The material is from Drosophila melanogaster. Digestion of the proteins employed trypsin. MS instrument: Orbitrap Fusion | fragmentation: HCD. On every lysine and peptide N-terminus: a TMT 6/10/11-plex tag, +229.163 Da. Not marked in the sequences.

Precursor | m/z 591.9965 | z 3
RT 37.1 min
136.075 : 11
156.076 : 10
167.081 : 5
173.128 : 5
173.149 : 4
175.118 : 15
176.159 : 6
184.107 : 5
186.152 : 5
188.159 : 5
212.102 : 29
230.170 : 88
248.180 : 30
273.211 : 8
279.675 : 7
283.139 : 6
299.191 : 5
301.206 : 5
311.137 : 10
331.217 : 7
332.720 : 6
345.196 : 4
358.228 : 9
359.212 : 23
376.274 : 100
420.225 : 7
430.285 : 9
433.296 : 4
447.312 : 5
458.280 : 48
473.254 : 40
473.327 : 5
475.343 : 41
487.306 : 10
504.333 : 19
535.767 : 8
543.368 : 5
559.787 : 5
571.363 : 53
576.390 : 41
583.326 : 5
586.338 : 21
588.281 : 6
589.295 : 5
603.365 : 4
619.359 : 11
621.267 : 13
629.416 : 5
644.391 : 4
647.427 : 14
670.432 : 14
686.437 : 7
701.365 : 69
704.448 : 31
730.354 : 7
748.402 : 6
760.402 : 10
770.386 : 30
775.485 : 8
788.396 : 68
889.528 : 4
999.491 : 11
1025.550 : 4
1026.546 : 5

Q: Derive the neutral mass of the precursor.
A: (m/z − 1.00728) × 3 = 1772.968 Da.

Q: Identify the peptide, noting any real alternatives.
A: QDIDSPNAGATVK
Probability correct: 0.99
Close rivals: -

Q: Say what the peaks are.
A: {"y1": 376.274, "whole tag": 230.170, "b4": 701.365, "b5": 788.396, "y2": 475.343, "y3": 576.390, "b2": 473.254, "y5": 704.448, "b5-H2O": 770.386, "internal-PN": 212.102, "b3": 586.338, "y4": 647.427, "b7": 999.491, "a5": 760.402, "b1": 358.228, "y6": 775.485, "y5-H2O": 686.437, "internal-PNA": 283.139, "internal-PN-CO": 184.107, "y4-H2O": 629.416, "y7": 889.528}

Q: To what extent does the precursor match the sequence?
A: Compared with the calculated m/z (591.9964), the error amounts to +0.1 ppm.

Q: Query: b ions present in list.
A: b1, b2, b3, b4, b5 and b7.

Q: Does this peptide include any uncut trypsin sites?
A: No site was missed.

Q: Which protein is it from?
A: Heterogeneous nuclear ribonucleoprotein A1 (Hrb98DE, P07909), residues 110 to 122; it is shared, with other genes numbering 3.